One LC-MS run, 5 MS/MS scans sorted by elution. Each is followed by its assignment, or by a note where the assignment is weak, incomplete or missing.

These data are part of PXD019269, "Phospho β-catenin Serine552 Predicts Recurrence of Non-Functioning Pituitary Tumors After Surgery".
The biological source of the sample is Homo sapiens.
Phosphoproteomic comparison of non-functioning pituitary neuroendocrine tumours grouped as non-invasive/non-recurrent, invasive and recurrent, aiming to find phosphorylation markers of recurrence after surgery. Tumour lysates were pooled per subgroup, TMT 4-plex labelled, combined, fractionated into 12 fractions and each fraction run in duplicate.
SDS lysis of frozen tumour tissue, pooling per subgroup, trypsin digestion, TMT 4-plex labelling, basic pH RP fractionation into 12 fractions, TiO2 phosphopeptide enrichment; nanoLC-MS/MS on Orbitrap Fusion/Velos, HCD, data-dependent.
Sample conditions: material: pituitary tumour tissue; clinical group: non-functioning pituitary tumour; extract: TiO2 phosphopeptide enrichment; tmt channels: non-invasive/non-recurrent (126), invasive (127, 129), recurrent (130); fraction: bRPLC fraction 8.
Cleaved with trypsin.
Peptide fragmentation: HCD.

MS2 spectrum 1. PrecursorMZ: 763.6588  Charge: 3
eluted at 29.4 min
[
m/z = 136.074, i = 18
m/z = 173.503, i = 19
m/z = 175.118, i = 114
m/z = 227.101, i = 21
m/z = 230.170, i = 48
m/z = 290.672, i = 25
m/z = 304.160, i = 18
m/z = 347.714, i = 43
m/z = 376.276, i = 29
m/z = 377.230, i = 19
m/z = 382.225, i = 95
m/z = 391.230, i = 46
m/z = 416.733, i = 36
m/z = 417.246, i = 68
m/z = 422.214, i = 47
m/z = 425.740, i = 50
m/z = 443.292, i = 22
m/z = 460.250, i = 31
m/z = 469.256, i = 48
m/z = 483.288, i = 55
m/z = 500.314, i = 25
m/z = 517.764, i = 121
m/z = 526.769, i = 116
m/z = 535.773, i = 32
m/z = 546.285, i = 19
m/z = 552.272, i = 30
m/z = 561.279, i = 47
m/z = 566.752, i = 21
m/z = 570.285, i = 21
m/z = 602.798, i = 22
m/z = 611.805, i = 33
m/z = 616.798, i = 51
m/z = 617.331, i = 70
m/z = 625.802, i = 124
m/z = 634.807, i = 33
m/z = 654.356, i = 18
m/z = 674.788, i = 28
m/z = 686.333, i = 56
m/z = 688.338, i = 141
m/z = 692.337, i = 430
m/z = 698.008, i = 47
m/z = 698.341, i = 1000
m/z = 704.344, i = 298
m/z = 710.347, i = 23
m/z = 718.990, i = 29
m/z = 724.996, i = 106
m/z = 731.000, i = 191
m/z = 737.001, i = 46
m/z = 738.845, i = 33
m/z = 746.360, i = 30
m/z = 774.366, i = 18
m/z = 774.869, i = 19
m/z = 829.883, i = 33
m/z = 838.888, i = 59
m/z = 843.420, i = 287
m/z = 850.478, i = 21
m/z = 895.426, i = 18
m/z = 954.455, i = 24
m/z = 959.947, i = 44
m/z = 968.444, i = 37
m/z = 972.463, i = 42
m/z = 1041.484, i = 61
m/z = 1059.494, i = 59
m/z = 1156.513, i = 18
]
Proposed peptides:
1. [TMT6plex]-GRGPPS[Phospho]SSDS[Phospho]EPEAELER | 0.45
2. [TMT6plex]-GRGPPSS[Phospho]SDS[Phospho]EPEAELER | 0.35
3. [TMT6plex]-GRGPPS[Phospho]SS[Phospho]DSEPEAELER | 0.05
4. [TMT6plex]-GRGPPSS[Phospho]S[Phospho]DSEPEAELER | 0.05
Positional isomers that this scan does not fully resolve.
Marked peaks (first sequence):
[
m/z = 136.074, i = 18, ann = ?
m/z = 173.503, i = 19, ann = ?
m/z = 175.118, i = 114, ann = y1+
m/z = 227.101, i = 21, ann = ?
m/z = 230.170, i = 48, ann = whole tag
m/z = 290.672, i = 25, ann = b4-NH3++
m/z = 304.160, i = 18, ann = y2+
m/z = 347.714, i = 43, ann = b5++
m/z = 376.276, i = 29, ann = ?
m/z = 377.230, i = 19, ann = ?
m/z = 382.225, i = 95, ann = b6-H3PO4++
m/z = 391.230, i = 46, ann = ?
m/z = 416.733, i = 36, ann = ?
m/z = 417.246, i = 68, ann = y3+
m/z = 422.214, i = 47, ann = y7++
m/z = 425.740, i = 50, ann = b7-H3PO4++
m/z = 443.292, i = 22, ann = b2+
m/z = 460.250, i = 31, ann = ?
m/z = 469.256, i = 48, ann = b8-H3PO4++
m/z = 483.288, i = 55, ann = b3-NH3+
m/z = 500.314, i = 25, ann = b3+
m/z = 517.764, i = 121, ann = ?
m/z = 526.769, i = 116, ann = b9-H3PO4++
m/z = 535.773, i = 32, ann = ?
m/z = 546.285, i = 19, ann = y4+
m/z = 552.272, i = 30, ann = ?
m/z = 561.279, i = 47, ann = ?
m/z = 566.752, i = 21, ann = b9-H2O++
m/z = 570.285, i = 21, ann = ?
m/z = 602.798, i = 22, ann = ?
m/z = 611.805, i = 33, ann = ?
m/z = 616.798, i = 51, ann = ?
m/z = 617.331, i = 70, ann = y5+
m/z = 625.802, i = 124, ann = ?
m/z = 634.807, i = 33, ann = ?
m/z = 654.356, i = 18, ann = ?
m/z = 674.788, i = 28, ann = b11-H3PO4++
m/z = 686.333, i = 56, ann = ?
m/z = 688.338, i = 141, ann = ?
m/z = 692.337, i = 430, ann = ?
m/z = 698.008, i = 47, ann = ?
m/z = 698.341, i = 1000, ann = ?
m/z = 704.344, i = 298, ann = ?
m/z = 710.347, i = 23, ann = ?
m/z = 718.990, i = 29, ann = ?
m/z = 724.996, i = 106, ann = ?
m/z = 731.000, i = 191, ann = precursor-H3PO4+++
m/z = 737.001, i = 46, ann = ?
m/z = 738.845, i = 33, ann = ?
m/z = 746.360, i = 30, ann = y6+
m/z = 774.366, i = 18, ann = ?
m/z = 774.869, i = 19, ann = ?
m/z = 829.883, i = 33, ann = ?
m/z = 838.888, i = 59, ann = ?
m/z = 843.420, i = 287, ann = y7+
m/z = 850.478, i = 21, ann = b7-H3PO4+
m/z = 895.426, i = 18, ann = ?
m/z = 954.455, i = 24, ann = y8-H2O+
m/z = 959.947, i = 44, ann = ?
m/z = 968.444, i = 37, ann = ?
m/z = 972.463, i = 42, ann = y8+
m/z = 1041.484, i = 61, ann = y9-H3PO4+
m/z = 1059.494, i = 59, ann = ?
m/z = 1156.513, i = 18, ann = y10-H3PO4+
]

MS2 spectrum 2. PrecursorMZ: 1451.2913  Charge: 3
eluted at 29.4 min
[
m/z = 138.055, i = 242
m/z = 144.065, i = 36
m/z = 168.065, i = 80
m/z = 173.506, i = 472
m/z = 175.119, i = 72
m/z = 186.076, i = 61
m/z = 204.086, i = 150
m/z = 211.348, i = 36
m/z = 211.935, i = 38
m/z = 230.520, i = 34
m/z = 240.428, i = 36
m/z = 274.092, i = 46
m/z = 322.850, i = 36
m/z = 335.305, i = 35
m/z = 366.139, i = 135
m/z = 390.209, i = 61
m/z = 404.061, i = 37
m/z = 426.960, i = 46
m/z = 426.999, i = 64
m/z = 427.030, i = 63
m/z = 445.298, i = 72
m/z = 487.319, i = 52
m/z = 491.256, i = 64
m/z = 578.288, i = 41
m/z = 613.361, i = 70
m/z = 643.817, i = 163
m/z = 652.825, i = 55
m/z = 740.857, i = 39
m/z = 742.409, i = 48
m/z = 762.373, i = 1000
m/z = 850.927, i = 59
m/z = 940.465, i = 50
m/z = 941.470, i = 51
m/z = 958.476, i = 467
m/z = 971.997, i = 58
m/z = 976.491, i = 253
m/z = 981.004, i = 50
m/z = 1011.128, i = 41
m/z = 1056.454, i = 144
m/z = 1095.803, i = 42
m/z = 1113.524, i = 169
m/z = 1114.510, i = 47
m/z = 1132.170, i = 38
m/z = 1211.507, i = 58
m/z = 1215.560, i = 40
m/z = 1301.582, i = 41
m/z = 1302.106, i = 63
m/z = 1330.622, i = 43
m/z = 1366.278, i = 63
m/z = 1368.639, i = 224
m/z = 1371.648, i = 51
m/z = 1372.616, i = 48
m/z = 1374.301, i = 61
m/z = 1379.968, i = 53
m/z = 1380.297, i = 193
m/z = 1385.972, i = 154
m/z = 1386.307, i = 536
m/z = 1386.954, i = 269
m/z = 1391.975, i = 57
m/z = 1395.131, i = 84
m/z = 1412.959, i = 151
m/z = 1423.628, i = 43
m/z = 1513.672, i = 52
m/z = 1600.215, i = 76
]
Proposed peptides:
1. [TMT6plex]-TRGS[Phospho]ETDGRDQTIALEEC[Carbamidomethyl]NQEGEPGTPANS[Phospho]PSSTSQR | 0.75
2. [TMT6plex]-T[Phospho]RGSETDGRDQTIALEEC[Carbamidomethyl]NQEGEPGTPANS[Phospho]PSSTSQR | 0.05
Positional isomers that this scan does not fully resolve.
Marked peaks (first sequence):
[
m/z = 138.055, i = 242, ann = ?
m/z = 144.065, i = 36, ann = ?
m/z = 168.065, i = 80, ann = ?
m/z = 173.506, i = 472, ann = ?
m/z = 175.119, i = 72, ann = y1+
m/z = 186.076, i = 61, ann = ?
m/z = 204.086, i = 150, ann = ?
m/z = 211.348, i = 36, ann = ?
m/z = 211.935, i = 38, ann = ?
m/z = 230.520, i = 34, ann = ?
m/z = 240.428, i = 36, ann = ?
m/z = 274.092, i = 46, ann = ?
m/z = 322.850, i = 36, ann = ?
m/z = 335.305, i = 35, ann = ?
m/z = 366.139, i = 135, ann = ?
m/z = 390.209, i = 61, ann = y3+
m/z = 404.061, i = 37, ann = ?
m/z = 426.960, i = 46, ann = ?
m/z = 426.999, i = 64, ann = ?
m/z = 427.030, i = 63, ann = ?
m/z = 445.298, i = 72, ann = ?
m/z = 487.319, i = 52, ann = b2+
m/z = 491.256, i = 64, ann = y4+
m/z = 578.288, i = 41, ann = y5+
m/z = 613.361, i = 70, ann = b4-H3PO4+
m/z = 643.817, i = 163, ann = b10-H3PO4++
m/z = 652.825, i = 55, ann = ?
m/z = 740.857, i = 39, ann = ?
m/z = 742.409, i = 48, ann = b5-H3PO4+
m/z = 762.373, i = 1000, ann = y7+
m/z = 850.927, i = 59, ann = ?
m/z = 940.465, i = 50, ann = ?
m/z = 941.470, i = 51, ann = ?
m/z = 958.476, i = 467, ann = b7-H3PO4+
m/z = 971.997, i = 58, ann = ?
m/z = 976.491, i = 253, ann = ?
m/z = 981.004, i = 50, ann = ?
m/z = 1011.128, i = 41, ann = ?
m/z = 1056.454, i = 144, ann = b7+
m/z = 1095.803, i = 42, ann = ?
m/z = 1113.524, i = 169, ann = y11-H3PO4+
m/z = 1114.510, i = 47, ann = ?
m/z = 1132.170, i = 38, ann = ?
m/z = 1211.507, i = 58, ann = y11+
m/z = 1215.560, i = 40, ann = ?
m/z = 1301.582, i = 41, ann = ?
m/z = 1302.106, i = 63, ann = ?
m/z = 1330.622, i = 43, ann = ?
m/z = 1366.278, i = 63, ann = ?
m/z = 1368.639, i = 224, ann = y14-H3PO4+
m/z = 1371.648, i = 51, ann = ?
m/z = 1372.616, i = 48, ann = ?
m/z = 1374.301, i = 61, ann = ?
m/z = 1379.968, i = 53, ann = ?
m/z = 1380.297, i = 193, ann = ?
m/z = 1385.972, i = 154, ann = ?
m/z = 1386.307, i = 536, ann = ?
m/z = 1386.954, i = 269, ann = ?
m/z = 1391.975, i = 57, ann = ?
m/z = 1395.131, i = 84, ann = ?
m/z = 1412.959, i = 151, ann = ?
m/z = 1423.628, i = 43, ann = ?
m/z = 1513.672, i = 52, ann = ?
m/z = 1600.215, i = 76, ann = ?
]

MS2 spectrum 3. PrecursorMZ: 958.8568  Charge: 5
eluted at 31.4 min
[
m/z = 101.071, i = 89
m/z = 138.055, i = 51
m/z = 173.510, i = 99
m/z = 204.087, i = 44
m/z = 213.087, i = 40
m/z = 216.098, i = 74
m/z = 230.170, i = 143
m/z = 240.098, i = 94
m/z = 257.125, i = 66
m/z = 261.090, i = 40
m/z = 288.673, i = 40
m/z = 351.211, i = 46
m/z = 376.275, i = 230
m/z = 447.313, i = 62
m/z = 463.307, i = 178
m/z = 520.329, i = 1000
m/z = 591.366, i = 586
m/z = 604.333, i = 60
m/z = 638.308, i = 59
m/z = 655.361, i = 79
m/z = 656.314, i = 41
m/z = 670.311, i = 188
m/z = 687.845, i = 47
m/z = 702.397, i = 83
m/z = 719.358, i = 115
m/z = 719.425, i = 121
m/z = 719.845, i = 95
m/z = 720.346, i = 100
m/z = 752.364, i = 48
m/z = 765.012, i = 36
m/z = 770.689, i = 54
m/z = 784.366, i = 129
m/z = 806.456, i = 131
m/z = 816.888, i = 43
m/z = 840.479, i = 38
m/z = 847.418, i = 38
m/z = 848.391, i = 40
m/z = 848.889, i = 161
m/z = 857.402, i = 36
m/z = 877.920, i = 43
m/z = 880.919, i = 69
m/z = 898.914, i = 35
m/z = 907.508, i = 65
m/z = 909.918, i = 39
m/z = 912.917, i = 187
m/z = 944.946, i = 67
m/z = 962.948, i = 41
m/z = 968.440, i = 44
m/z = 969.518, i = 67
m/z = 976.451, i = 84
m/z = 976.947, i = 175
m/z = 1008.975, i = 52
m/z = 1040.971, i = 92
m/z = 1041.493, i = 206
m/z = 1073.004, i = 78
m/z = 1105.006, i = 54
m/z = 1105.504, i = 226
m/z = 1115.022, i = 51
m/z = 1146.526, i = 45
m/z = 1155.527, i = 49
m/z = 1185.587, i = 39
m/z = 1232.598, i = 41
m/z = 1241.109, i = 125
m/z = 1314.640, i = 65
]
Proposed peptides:
1. [TMT6plex]-M[Oxidation]QVDQEEPHVEEQQQQTPAENK[TMT6plex]AESEEMETSQAGSK[TMT6plex] | 0.99
Marked peaks:
[
m/z = 101.071, i = 89, ann = immonium Q
m/z = 138.055, i = 51, ann = ?
m/z = 173.510, i = 99, ann = ?
m/z = 204.087, i = 44, ann = ?
m/z = 213.087, i = 40, ann = ?
m/z = 216.098, i = 74, ann = internal SQ
m/z = 230.170, i = 143, ann = whole tag
m/z = 240.098, i = 94, ann = ?
m/z = 257.125, i = 66, ann = internal QQ
m/z = 261.090, i = 40, ann = internal EM
m/z = 288.673, i = 40, ann = ?
m/z = 351.211, i = 46, ann = y5-H2O++
m/z = 376.275, i = 230, ann = y1+
m/z = 447.313, i = 62, ann = ?
m/z = 463.307, i = 178, ann = y2+
m/z = 520.329, i = 1000, ann = y3+
m/z = 591.366, i = 586, ann = y4+
m/z = 604.333, i = 60, ann = b3+
m/z = 638.308, i = 59, ann = ?
m/z = 655.361, i = 79, ann = b4-CH4SO+
m/z = 656.314, i = 41, ann = ?
m/z = 670.311, i = 188, ann = b9++
m/z = 687.845, i = 47, ann = ?
m/z = 702.397, i = 83, ann = y5-NH3+
m/z = 719.358, i = 115, ann = b4+
m/z = 719.425, i = 121, ann = y5+
m/z = 719.845, i = 95, ann = b10++
m/z = 720.346, i = 100, ann = b10++ isotope
m/z = 752.364, i = 48, ann = ?
m/z = 765.012, i = 36, ann = ?
m/z = 770.689, i = 54, ann = ?
m/z = 784.366, i = 129, ann = b11++
m/z = 806.456, i = 131, ann = y6+
m/z = 816.888, i = 43, ann = ?
m/z = 840.479, i = 38, ann = internal PAENK[TMT6plex]A
m/z = 847.418, i = 38, ann = b5+
m/z = 848.391, i = 40, ann = ?
m/z = 848.889, i = 161, ann = b12++
m/z = 857.402, i = 36, ann = ?
m/z = 877.920, i = 43, ann = ?
m/z = 880.919, i = 69, ann = ?
m/z = 898.914, i = 35, ann = ?
m/z = 907.508, i = 65, ann = y7+
m/z = 909.918, i = 39, ann = ?
m/z = 912.917, i = 187, ann = b13++
m/z = 944.946, i = 67, ann = ?
m/z = 962.948, i = 41, ann = ?
m/z = 968.440, i = 44, ann = b14-NH3++
m/z = 969.518, i = 67, ann = ?
m/z = 976.451, i = 84, ann = ?
m/z = 976.947, i = 175, ann = b14++
m/z = 1008.975, i = 52, ann = ?
m/z = 1040.971, i = 92, ann = b15++
m/z = 1041.493, i = 206, ann = ?
m/z = 1073.004, i = 78, ann = ?
m/z = 1105.006, i = 54, ann = b16++
m/z = 1105.504, i = 226, ann = b7+
m/z = 1115.022, i = 51, ann = ?
m/z = 1146.526, i = 45, ann = b17-H2O++
m/z = 1155.527, i = 49, ann = b17++
m/z = 1185.587, i = 39, ann = ?
m/z = 1232.598, i = 41, ann = y19-NH3++
m/z = 1241.109, i = 125, ann = y19++
m/z = 1314.640, i = 65, ann = ?
]

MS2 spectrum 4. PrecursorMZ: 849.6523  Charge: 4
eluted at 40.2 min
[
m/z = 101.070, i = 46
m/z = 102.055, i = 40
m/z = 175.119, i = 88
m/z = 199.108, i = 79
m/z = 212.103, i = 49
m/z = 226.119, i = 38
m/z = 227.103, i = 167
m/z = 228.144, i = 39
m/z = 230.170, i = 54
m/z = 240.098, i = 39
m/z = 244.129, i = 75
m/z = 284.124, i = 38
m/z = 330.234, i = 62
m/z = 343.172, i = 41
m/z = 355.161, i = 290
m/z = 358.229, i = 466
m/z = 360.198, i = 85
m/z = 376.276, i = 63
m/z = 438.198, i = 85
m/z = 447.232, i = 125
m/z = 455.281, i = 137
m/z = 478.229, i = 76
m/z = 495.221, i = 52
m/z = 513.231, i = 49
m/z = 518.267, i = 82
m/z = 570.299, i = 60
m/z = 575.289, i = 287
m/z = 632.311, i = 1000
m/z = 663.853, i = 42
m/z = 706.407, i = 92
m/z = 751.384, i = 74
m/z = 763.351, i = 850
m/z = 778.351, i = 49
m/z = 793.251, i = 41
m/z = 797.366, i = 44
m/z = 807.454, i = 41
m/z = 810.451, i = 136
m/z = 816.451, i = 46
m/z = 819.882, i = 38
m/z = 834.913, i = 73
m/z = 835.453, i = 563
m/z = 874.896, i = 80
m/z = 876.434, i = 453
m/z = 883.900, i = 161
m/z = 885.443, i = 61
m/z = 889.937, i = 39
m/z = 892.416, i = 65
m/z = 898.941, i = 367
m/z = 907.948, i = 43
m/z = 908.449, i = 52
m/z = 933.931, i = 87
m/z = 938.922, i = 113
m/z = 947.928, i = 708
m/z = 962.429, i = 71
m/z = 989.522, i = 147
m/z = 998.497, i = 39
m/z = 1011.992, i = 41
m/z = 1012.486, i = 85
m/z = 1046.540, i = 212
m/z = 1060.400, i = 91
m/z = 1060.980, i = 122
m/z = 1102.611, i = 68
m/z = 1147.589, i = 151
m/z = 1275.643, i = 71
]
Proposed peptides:
1. [TMT6plex]-GAPPPGEPGLSHS[Phospho]GSEQPEQTGLLMGGASGGAR | 0.45
2. [TMT6plex]-GAPPPGEPGLSHSGS[Phospho]EQPEQTGLLMGGASGGAR | 0.40
3. [TMT6plex]-GAPPPGEPGLS[Phospho]HSGSEQPEQTGLLMGGASGGAR | 0.15
Positional isomers that this scan does not fully resolve.
Marked peaks (first sequence):
[
m/z = 101.070, i = 46, ann = immonium Q
m/z = 102.055, i = 40, ann = immonium E
m/z = 175.119, i = 88, ann = y1+
m/z = 199.108, i = 79, ann = internal EP-CO
m/z = 212.103, i = 49, ann = ?
m/z = 226.119, i = 38, ann = internal QP
m/z = 227.103, i = 167, ann = internal EP
m/z = 228.144, i = 39, ann = y2-H2O+
m/z = 230.170, i = 54, ann = whole tag
m/z = 240.098, i = 39, ann = ?
m/z = 244.129, i = 75, ann = ?
m/z = 284.124, i = 38, ann = internal PGE
m/z = 330.234, i = 62, ann = a2+
m/z = 343.172, i = 41, ann = y4-NH3+
m/z = 355.161, i = 290, ann = internal EQP
m/z = 358.229, i = 466, ann = b2+
m/z = 360.198, i = 85, ann = y4+
m/z = 376.276, i = 63, ann = ?
m/z = 438.198, i = 85, ann = internal PGEPG
m/z = 447.232, i = 125, ann = y5+
m/z = 455.281, i = 137, ann = b3+
m/z = 478.229, i = 76, ann = internal PPPGE
m/z = 495.221, i = 52, ann = ?
m/z = 513.231, i = 49, ann = internal PEQTG
m/z = 518.267, i = 82, ann = y6+
m/z = 570.299, i = 60, ann = ?
m/z = 575.289, i = 287, ann = y7+
m/z = 632.311, i = 1000, ann = y8+
m/z = 663.853, i = 42, ann = b12++
m/z = 706.407, i = 92, ann = b6+
m/z = 751.384, i = 74, ann = ?
m/z = 763.351, i = 850, ann = y9+
m/z = 778.351, i = 49, ann = ?
m/z = 793.251, i = 41, ann = ?
m/z = 797.366, i = 44, ann = ?
m/z = 807.454, i = 41, ann = a7+
m/z = 810.451, i = 136, ann = ?
m/z = 816.451, i = 46, ann = ?
m/z = 819.882, i = 38, ann = ?
m/z = 834.913, i = 73, ann = b16-H3PO4++
m/z = 835.453, i = 563, ann = b7+
m/z = 874.896, i = 80, ann = b16-H2O++
m/z = 876.434, i = 453, ann = y10+
m/z = 883.900, i = 161, ann = b16++
m/z = 885.443, i = 61, ann = ?
m/z = 889.937, i = 39, ann = ?
m/z = 892.416, i = 65, ann = ?
m/z = 898.941, i = 367, ann = b17-H3PO4++
m/z = 907.948, i = 43, ann = ?
m/z = 908.449, i = 52, ann = ?
m/z = 933.931, i = 87, ann = ?
m/z = 938.922, i = 113, ann = b17-H2O++
m/z = 947.928, i = 708, ann = b17++
m/z = 962.429, i = 71, ann = ?
m/z = 989.522, i = 147, ann = b9+
m/z = 998.497, i = 39, ann = ?
m/z = 1011.992, i = 41, ann = b19-H3PO4++
m/z = 1012.486, i = 85, ann = b19-H3PO4++ isotope
m/z = 1046.540, i = 212, ann = y12+
m/z = 1060.400, i = 91, ann = ?
m/z = 1060.980, i = 122, ann = b19++
m/z = 1102.611, i = 68, ann = b10+
m/z = 1147.589, i = 151, ann = y13+
m/z = 1275.643, i = 71, ann = y14+
]

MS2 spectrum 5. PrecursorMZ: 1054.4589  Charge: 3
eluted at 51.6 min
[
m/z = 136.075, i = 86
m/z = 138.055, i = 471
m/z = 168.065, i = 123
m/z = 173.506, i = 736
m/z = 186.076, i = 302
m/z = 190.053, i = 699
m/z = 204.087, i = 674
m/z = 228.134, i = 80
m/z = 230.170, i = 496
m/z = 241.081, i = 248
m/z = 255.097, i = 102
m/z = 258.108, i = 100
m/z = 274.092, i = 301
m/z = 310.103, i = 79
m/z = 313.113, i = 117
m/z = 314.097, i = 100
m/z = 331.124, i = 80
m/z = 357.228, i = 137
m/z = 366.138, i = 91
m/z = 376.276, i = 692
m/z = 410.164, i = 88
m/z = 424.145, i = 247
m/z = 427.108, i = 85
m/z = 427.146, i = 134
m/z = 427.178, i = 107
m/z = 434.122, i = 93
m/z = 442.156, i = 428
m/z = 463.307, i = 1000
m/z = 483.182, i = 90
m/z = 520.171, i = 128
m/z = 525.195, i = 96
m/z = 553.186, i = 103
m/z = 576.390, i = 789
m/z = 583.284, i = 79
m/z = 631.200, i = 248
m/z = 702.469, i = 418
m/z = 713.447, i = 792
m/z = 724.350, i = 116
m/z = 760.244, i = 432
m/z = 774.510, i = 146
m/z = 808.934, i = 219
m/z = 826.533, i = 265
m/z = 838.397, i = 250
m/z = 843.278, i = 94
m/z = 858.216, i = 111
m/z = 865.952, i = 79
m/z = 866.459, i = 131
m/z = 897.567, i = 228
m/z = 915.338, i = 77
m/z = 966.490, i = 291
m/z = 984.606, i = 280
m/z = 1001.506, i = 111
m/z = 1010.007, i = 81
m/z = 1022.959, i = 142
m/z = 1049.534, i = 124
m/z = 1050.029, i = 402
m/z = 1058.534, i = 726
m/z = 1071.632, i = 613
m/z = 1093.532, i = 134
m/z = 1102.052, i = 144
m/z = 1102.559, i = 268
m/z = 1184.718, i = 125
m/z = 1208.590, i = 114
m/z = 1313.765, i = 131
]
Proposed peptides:
1. [Acetyl]-M[Oxidation]EDS[Phospho]QETSPSSNNSSEELSSALHLSK[TMT6plex] | 0.95
Marked peaks:
[
m/z = 136.075, i = 86, ann = ?
m/z = 138.055, i = 471, ann = ?
m/z = 168.065, i = 123, ann = ?
m/z = 173.506, i = 736, ann = ?
m/z = 186.076, i = 302, ann = ?
m/z = 190.053, i = 699, ann = b1+
m/z = 204.087, i = 674, ann = ?
m/z = 228.134, i = 80, ann = ?
m/z = 230.170, i = 496, ann = whole tag
m/z = 241.081, i = 248, ann = ?
m/z = 255.097, i = 102, ann = b2-CH4SO+
m/z = 258.108, i = 100, ann = internal QE
m/z = 274.092, i = 301, ann = ?
m/z = 310.103, i = 79, ann = ?
m/z = 313.113, i = 117, ann = ?
m/z = 314.097, i = 100, ann = ?
m/z = 331.124, i = 80, ann = ?
m/z = 357.228, i = 137, ann = y4++
m/z = 366.138, i = 91, ann = ?
m/z = 376.276, i = 692, ann = y1+
m/z = 410.164, i = 88, ann = ?
m/z = 424.145, i = 247, ann = ?
m/z = 427.108, i = 85, ann = ?
m/z = 427.146, i = 134, ann = ?
m/z = 427.178, i = 107, ann = ?
m/z = 434.122, i = 93, ann = b3+
m/z = 442.156, i = 428, ann = ?
m/z = 463.307, i = 1000, ann = y2+
m/z = 483.182, i = 90, ann = ?
m/z = 520.171, i = 128, ann = ?
m/z = 525.195, i = 96, ann = ?
m/z = 553.186, i = 103, ann = ?
m/z = 576.390, i = 789, ann = y3+
m/z = 583.284, i = 79, ann = ?
m/z = 631.200, i = 248, ann = b5-H3PO4+
m/z = 702.469, i = 418, ann = ?
m/z = 713.447, i = 792, ann = y4+
m/z = 724.350, i = 116, ann = ?
m/z = 760.244, i = 432, ann = b6-H3PO4+
m/z = 774.510, i = 146, ann = ?
m/z = 808.934, i = 219, ann = y13++
m/z = 826.533, i = 265, ann = y5+
m/z = 838.397, i = 250, ann = ?
m/z = 843.278, i = 94, ann = ?
m/z = 858.216, i = 111, ann = b6+
m/z = 865.952, i = 79, ann = y14++
m/z = 866.459, i = 131, ann = y14++ isotope
m/z = 897.567, i = 228, ann = y6+
m/z = 915.338, i = 77, ann = ?
m/z = 966.490, i = 291, ann = y16++
m/z = 984.606, i = 280, ann = y7+
m/z = 1001.506, i = 111, ann = y17-NH3++
m/z = 1010.007, i = 81, ann = y17++
m/z = 1022.959, i = 142, ann = ?
m/z = 1049.534, i = 124, ann = y18-H2O++
m/z = 1050.029, i = 402, ann = y18-NH3++
m/z = 1058.534, i = 726, ann = y18++
m/z = 1071.632, i = 613, ann = y8+
m/z = 1093.532, i = 134, ann = y19-NH3++
m/z = 1102.052, i = 144, ann = y19++
m/z = 1102.559, i = 268, ann = y19++ isotope
m/z = 1184.718, i = 125, ann = y9+
m/z = 1208.590, i = 114, ann = y21-NH3++
m/z = 1313.765, i = 131, ann = y10+
]